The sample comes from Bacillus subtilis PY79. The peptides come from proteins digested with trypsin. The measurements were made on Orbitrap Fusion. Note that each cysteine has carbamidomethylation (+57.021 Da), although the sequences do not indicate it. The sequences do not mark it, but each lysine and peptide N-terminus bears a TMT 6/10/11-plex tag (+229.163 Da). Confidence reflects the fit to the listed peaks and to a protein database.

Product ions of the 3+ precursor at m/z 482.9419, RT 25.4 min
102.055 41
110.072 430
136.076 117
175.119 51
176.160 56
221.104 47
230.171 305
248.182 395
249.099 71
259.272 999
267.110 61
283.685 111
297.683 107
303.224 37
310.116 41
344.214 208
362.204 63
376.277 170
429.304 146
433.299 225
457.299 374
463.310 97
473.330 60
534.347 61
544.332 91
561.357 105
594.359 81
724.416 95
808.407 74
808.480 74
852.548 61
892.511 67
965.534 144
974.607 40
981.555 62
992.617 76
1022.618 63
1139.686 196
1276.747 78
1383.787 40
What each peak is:
y1 +K 376.28
y2 +G 433.30
y3 +Q 561.36
y4 +Y 724.42
b1 +N 344.21
b2 +I 457.30
b3 +H 594.36
b3 2+ 297.68
b4 2+ +E 362.20
y3-NH3 544.33
a2 429.30
immonium E 102.06
immonium H 110.07
immonium Y 136.08
tag ion 230.17
Rank 1: NIHEYQGK
Probability: 0.99
Next best: -
PTMs: only the fixed ones; Molecular formula: C59[13C]8H105N15[15N]2O18; Share of listed intensity explained: 46%; Source protein: Succinate--CoA ligase [ADP-forming] subunit beta (sucC, P80886); Residues: 2-9; Protein's organism: Bacillus subtilis